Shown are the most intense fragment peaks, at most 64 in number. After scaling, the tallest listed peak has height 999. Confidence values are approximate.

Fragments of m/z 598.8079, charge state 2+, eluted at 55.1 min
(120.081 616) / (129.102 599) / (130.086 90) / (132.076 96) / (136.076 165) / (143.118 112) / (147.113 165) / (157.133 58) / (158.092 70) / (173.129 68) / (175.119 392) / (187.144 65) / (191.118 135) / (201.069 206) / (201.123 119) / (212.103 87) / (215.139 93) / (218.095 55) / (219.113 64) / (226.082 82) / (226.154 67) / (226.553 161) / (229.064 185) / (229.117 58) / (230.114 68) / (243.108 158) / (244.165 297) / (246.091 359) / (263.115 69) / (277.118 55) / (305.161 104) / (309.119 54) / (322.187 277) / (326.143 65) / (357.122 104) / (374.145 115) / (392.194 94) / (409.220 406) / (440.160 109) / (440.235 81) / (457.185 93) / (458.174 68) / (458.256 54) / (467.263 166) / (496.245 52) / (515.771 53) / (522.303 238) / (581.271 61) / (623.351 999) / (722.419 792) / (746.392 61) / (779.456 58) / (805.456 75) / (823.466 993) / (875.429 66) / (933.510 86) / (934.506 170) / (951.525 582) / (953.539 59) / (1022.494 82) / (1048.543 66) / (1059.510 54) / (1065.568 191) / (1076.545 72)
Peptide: MNQTVTISFR [firm, 99%]
Modified residues: none
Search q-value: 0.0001
Protein: Anti-sigma regulatory factor (Ser/Thr protein kinase) (Ferpe_1366, H9UD49)
Protein positions: 1-10
Order not fixed by the main ion series: none
Identified fragments:
y5 623.351
y7 823.466
y6 722.419
immonium F 120.081
y8 951.525
y3 409.220
y1 175.119
b2 246.091
y2 322.187
y4 522.303
y9 1065.568
b2-NH3 229.064
y8-NH3 934.506
y8-H2O++ 467.263
int(NQ) 243.108
int(TV) 201.123
b3 374.145
b3-NH3 357.122
y2-NH3 305.161
y3-NH3 392.194
int(TI) 215.139
b4-H2O 457.185
int(QT-H2O) 212.103
y8-H2O 933.510
b9 1022.494
y7-H2O 805.456
y1-NH3 158.092
int(QT) 230.114
int(TV-CO) 173.129
b4-NH3 458.174
b8 875.429
y9-NH3 1048.543
int(TI-CO) 187.144
a2 218.095

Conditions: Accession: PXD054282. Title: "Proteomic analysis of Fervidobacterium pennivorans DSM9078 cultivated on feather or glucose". This sample is of Fervidobacterium pennivorans DSM 9078 origin. Sample conditions: strain: DSM 9078; genome: CP003260. Proteolytic enzyme: trypsin. Source instrument: Orbitrap Exploris 480.